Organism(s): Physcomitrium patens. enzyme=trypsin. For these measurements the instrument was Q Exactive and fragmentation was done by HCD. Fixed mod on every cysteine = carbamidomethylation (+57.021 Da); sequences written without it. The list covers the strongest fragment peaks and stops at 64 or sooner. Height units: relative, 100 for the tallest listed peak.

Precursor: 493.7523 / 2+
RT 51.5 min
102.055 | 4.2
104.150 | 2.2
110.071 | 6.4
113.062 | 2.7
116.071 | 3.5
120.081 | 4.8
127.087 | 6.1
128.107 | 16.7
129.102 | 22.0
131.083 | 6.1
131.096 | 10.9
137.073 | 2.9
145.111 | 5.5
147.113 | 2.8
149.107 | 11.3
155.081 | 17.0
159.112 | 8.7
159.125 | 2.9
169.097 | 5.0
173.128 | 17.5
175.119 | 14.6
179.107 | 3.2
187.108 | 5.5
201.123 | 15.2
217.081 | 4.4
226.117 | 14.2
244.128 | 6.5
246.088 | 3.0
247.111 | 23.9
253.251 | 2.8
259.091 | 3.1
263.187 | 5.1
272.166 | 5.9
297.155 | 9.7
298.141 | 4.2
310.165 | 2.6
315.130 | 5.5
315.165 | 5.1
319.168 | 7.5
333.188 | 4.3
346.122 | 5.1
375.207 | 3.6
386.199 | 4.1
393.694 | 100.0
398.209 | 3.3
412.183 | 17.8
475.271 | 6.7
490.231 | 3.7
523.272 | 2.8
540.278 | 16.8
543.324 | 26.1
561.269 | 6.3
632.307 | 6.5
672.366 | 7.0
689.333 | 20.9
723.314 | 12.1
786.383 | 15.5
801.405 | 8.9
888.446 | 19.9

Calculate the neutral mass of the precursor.
Computed: 985.490 Da. Method: (m/z − 1.00728) × 2.

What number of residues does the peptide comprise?
The peptide is 10 residues long.

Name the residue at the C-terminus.
Methionine (M).

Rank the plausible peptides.
  VTPGAADKPM (99%)

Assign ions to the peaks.
247.111 y2
375.207 y3
490.231 y4
561.269 y5
632.307 y6
689.333 y7
786.383 y8
393.694 y8²⁺
201.123 b2
173.128 a2
226.117 internal PGA
297.155 internal PGAA
315.130 internal GAAD
315.165 internal ADK
412.183 internal PGAAD
540.278 internal PGAADK

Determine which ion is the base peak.
Ion y8²⁺ is the peak at m/z 393.694: the last 8 residues (PGAADKPM), charge 2+.